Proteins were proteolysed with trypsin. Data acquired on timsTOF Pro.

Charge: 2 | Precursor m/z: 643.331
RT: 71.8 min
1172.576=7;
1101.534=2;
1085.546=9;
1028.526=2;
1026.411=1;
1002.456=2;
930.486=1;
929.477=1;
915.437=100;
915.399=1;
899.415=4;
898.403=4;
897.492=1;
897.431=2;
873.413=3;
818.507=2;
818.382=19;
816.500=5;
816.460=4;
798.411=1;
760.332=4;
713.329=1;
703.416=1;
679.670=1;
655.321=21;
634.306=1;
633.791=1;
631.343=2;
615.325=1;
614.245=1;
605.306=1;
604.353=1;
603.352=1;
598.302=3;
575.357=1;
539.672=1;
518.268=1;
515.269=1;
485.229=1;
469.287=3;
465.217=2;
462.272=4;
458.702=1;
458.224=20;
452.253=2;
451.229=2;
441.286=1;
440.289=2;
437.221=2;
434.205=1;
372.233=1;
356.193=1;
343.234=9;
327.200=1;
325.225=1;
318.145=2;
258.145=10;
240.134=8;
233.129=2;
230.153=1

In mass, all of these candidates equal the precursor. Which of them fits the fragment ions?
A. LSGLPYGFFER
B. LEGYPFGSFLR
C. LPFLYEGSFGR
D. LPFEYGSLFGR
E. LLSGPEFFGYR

Pick A, LSGLPYGFFER. Totals of matched b and y ions: 11 for A, 1 for B, 1 for C, 1 for D and 4 for E.

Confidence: 0.99
Annotated peaks: 230.153 [a3]; 240.134 [b3-H2O]; 258.145 [b3]; 318.145 [PYG internal]; 434.205 [y3-NH3]; 451.229 [y3]; 458.224 [y7^2+]; 465.217 [PYGF internal]; 598.302 [y4]; 603.352 [a6]; 631.343 [b6]; 655.321 [y5]; 818.382 [y6]; 897.431 [y7-H2O]; 898.403 [y7-NH3]; 915.437 [y7]; 1028.526 [y8]; 1085.546 [y9]; 1172.576 [y10]